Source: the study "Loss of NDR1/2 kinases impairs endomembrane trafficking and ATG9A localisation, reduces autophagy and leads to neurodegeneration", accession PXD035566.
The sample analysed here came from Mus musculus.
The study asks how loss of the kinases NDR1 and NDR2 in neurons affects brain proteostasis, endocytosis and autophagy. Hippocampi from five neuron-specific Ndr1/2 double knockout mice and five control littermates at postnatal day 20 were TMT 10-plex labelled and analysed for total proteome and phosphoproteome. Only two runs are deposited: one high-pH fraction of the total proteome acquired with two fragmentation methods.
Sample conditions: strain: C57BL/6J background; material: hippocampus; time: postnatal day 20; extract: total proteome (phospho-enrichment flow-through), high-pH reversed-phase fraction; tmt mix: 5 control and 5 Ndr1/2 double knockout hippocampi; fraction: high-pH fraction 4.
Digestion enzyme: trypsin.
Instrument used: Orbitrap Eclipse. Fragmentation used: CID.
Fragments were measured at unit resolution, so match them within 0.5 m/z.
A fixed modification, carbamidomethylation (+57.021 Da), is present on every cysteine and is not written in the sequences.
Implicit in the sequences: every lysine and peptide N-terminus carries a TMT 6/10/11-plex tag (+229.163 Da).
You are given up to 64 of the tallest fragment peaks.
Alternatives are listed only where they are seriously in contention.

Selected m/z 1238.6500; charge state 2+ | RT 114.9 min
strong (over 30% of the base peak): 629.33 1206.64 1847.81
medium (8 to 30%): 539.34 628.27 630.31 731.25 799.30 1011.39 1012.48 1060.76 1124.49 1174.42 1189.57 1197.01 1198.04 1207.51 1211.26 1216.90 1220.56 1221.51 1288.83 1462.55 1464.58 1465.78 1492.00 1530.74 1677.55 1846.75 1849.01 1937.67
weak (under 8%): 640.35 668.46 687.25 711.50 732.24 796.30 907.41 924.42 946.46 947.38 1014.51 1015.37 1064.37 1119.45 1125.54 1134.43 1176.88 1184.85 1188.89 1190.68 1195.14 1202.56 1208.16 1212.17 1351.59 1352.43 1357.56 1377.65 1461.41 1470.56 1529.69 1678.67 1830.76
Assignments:
* 539.34 = y2+ +YK
* 796.30 = y4+ +QE
* 924.42 = y5+ +Q
* 1011.39 = y6+ +S
* 1124.49 = y7+ +I
* 1529.69 = y10+ +NQY
* 1846.75 = y13+ +GLF
* 629.33 = b4+
* 799.30 = b6+ +GL
* 946.46 = b7+ +F
* 1351.59 = b10+ +NQY
* 1464.58 = b11+ +I
* 907.41 = y5-NH3+
* 630.31 = b4+ isotope
* 1012.48 = y6+ isotope
* 1125.54 = y7+ isotope
Match: AVNDGLFNQYISQQEYK selected as M+1
Posterior probability: 90%
Not ruled out: n/a
Mods: only the fixed ones; Monoisotopic mass: 2474.2847 Da; Share of listed intensity explained: 26%; Order taken from the database: A1-D4, G5-L6, N8-Y10, Q14-E15, Y16-K17